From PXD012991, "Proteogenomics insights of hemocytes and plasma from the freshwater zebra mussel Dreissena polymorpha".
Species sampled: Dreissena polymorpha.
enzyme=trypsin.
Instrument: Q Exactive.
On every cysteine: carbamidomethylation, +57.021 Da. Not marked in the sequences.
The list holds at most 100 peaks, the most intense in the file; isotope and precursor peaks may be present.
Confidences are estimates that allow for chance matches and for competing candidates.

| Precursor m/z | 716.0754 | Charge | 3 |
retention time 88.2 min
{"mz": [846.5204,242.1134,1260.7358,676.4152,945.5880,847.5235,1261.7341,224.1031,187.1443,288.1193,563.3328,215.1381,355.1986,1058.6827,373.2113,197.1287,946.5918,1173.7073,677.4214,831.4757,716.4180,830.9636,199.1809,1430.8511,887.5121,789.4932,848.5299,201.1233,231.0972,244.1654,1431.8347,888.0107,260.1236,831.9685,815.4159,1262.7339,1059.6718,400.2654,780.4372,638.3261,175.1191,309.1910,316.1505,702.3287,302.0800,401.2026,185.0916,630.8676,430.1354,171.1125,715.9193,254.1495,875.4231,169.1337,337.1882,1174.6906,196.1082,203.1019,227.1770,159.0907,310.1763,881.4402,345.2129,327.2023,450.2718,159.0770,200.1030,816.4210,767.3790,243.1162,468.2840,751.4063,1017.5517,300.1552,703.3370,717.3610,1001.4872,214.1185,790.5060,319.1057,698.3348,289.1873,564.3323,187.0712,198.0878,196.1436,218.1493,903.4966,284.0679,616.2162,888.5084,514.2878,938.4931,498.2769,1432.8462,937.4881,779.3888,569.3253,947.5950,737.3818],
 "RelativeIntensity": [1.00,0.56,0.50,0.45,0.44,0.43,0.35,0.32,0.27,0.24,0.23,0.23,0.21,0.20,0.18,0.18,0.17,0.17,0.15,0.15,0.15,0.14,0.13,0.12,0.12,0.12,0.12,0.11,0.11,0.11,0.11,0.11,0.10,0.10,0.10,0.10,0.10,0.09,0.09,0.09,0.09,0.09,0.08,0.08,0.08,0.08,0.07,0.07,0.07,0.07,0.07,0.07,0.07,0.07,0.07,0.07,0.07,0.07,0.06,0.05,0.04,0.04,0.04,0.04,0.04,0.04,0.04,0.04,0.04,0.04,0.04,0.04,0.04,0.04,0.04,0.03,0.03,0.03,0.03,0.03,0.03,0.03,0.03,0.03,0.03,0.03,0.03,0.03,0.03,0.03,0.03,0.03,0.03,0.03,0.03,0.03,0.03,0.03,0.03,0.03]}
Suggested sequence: GTTLLTEGISDLVGILYRPK - very strong, 99%
Molecular formula: C97H164N24O30
Protein match: U5 small nuclear ribonucleoprotein 200 kDa helicase (DPMN_166285, A0A9D4EYC9)
Protein positions: 86-105
Taxon: Dreissena polymorpha
Measured neutral mass: 2145.204 Da
Residues the ladder does not order: G1-T2, G8-I9, P19-K20
Peak labels: 846.5204 is y7, 242.1134 is b3-H2O, 1260.7358 is y11, 676.4152 is y5, 945.5880 is y8, 847.5235 is y7+i, 1261.7341 is y11+i, 187.1443 is int(TL-CO), 288.1193 is int(TEG), 563.3328 is y4, 215.1381 is int(TL), 355.1986 is b4-H2O, 1058.6827 is y9, 373.2113 is b4, 197.1287 is int(TL-H2O), 946.5918 is y8+i, 1173.7073 is y10, 677.4214 is y5+i, 830.9636 is y15^2, 199.1809 is int(LL-CO), 1430.8511 is y13, 887.5121 is y16^2, 789.4932 is y6, 848.5299 is y7+2i, 201.1233 is int(IS), 231.0972 is int(TE), 244.1654 is y2, 888.0107 is y16^2+i, 260.1236 is b3, 1262.7339 is y11+2i, 400.2654 is y3, 780.4372 is y14^2, 316.1505 is int(ISD), 401.2026 is int(LTEG), 185.0916 is int(TT-H2O), 630.8676 is y11^2, 171.1125 is int(GI), 203.1019 is int(TT), 227.1770 is int(LL), 345.2129 is a4, 159.0770 is b2, 243.1162 is b3-H2O+i, 468.2840 is b5-H2O, 300.1552 is int(EGI), 564.3323 is y4+i, 187.0712 is int(EG), 888.5084 is y16^2+2i, 569.3253 is b6-H2O, 947.5950 is y8+2i